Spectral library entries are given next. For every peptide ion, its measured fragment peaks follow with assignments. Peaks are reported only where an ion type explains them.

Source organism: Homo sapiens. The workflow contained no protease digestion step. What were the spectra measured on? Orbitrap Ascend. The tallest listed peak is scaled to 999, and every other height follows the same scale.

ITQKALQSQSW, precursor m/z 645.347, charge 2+
159.092[224] (W immonium)
187.144[172] (a_2)
197.130[74] (b_2-H2O)
205.098[431] (y_1)
215.139[156] (b_2)
216.098[104] (QS internal)
292.129[999] (y_2)
325.187[103] (b_3-H2O)
420.185[105] (y_3)
507.221[127] (y_4)
524.321[112] (b_5-H2O)
542.330[203] (b_5)
617.269[139] (y_5-H2O)
655.417[190] (b_6)
783.472[272] (b_7)
998.566[191] (b_9)
1075.556[139] (y_9)
Confidence: 99%

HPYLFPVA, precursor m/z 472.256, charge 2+
120.081[89] (F immonium)
169.134[61] (PV-CO internal)
197.129[21] (PV internal)
235.119[109] (b_2)
261.124[15] (PY internal)
286.176[40] (y_3)
374.208[26] (PYL internal)
380.172[48] (b_3-H2O)
398.183[11] (b_3)
511.266[156] (b_4)
521.276[25] (PYLF internal)
630.340[77] (a_5)
640.324[187] (b_5-H2O)
658.335[999] (b_5)
755.388[23] (b_6)
826.464[12] (a_7)
836.445[21] (b_7-H2O)
854.454[22] (b_7)
Confidence: 99%

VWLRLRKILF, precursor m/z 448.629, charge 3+
120.081[249] (F immonium)
166.086[191] (y_1)
524.352[45] (b_8-H2O++)
952.623[175] (b_7)
1037.706[160] (a_8)
1058.721[293] (y_8)
1065.707[103] (b_8)
1150.794[831] (a_9)
1178.789[519] (b_9)
1227.773[141] (y_9-NH3)
1244.799[999] (y_9)
1343.868[671] (precursor)
Confidence: 95%